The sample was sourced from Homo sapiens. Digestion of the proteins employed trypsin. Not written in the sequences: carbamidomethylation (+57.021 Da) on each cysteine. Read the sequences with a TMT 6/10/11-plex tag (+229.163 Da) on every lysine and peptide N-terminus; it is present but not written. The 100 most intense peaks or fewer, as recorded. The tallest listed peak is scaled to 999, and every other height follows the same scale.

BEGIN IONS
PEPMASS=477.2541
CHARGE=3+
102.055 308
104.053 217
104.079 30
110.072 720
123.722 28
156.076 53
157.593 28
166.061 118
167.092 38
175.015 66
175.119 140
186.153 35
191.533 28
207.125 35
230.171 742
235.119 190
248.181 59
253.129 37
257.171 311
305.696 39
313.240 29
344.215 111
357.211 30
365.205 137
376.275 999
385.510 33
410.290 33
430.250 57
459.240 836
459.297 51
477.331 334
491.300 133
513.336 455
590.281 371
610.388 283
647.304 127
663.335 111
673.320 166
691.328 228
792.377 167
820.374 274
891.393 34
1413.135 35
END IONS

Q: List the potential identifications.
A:
  NDMTEPHK	confident

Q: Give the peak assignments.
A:
imm E 102.055
imm M 104.053
imm H 110.072
int PH-CO 207.125
whole tag 230.171
int PH 235.119
y2++ 257.171
y3++ 305.696
b1 344.215
y1 376.275
b2 459.240
y2 513.336
b3 590.281
y3 610.388
a4 663.335
b4-H2O 673.320
b4 691.328
a5 792.377
b5 820.374

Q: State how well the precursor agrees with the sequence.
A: -2.3 ppm, based on a calculated m/z of 477.2552.

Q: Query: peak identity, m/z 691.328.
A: Peak m/z 691.328 -> b4: the first 4 residues (NDMT), charge 1+.

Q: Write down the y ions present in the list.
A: y1, y2 and y3.

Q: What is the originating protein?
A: Mitogen-activated protein kinase 6 (MAPK6, Q16659), residues 269 to 276.